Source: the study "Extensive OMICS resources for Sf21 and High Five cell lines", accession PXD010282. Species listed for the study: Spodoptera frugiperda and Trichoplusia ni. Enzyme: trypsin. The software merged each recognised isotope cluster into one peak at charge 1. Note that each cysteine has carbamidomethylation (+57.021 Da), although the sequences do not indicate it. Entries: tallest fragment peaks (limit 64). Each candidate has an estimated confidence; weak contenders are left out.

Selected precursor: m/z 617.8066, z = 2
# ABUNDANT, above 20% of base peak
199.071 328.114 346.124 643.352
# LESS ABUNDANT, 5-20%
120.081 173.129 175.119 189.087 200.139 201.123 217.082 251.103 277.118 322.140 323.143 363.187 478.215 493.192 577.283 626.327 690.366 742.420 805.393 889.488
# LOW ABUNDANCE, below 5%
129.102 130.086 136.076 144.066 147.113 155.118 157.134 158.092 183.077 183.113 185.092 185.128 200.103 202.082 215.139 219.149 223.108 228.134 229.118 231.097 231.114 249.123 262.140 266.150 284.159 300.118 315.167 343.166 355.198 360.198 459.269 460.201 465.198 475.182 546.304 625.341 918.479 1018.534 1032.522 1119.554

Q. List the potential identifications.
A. DTEFVPSVANR - 0.99

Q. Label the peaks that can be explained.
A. 175.119 -> y(1) | 360.198 -> y(3) | 459.269 -> y(4) | 546.304 -> y(5) | 643.352 -> y(6) | 742.420 -> y(7) | 889.488 -> y(8) | 1018.534 -> y(9) | 217.082 -> b(2) | 346.124 -> b(3) | 493.192 -> b(4) | 158.092 -> y(1)-NH3 | 625.341 -> y(6)-H2O | 626.327 -> y(6)-NH3 | 199.071 -> b(2)-H2O | 328.114 -> b(3)-H2O | 475.182 -> b(4)-H2O | 189.087 -> a(2) | 465.198 -> a(4) | 185.092 -> int(PS) | 231.097 -> int(TE) | 249.123 -> int(EF-CO) | 266.150 -> int(VPS-H2O) | 277.118 -> int(EF) | 284.159 -> int(VPS) | 355.198 -> int(PSVA) | 120.081 -> imm F

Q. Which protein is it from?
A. Nuclear pore complex protein Nup205 (LOC118262744, A0A9R0CV45, Spodoptera frugiperda), residues 1557 to 1567; number of other genes with the same peptide: 2.

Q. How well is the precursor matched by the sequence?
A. Calculation gives m/z 617.8068, hence an error of -0.3 ppm.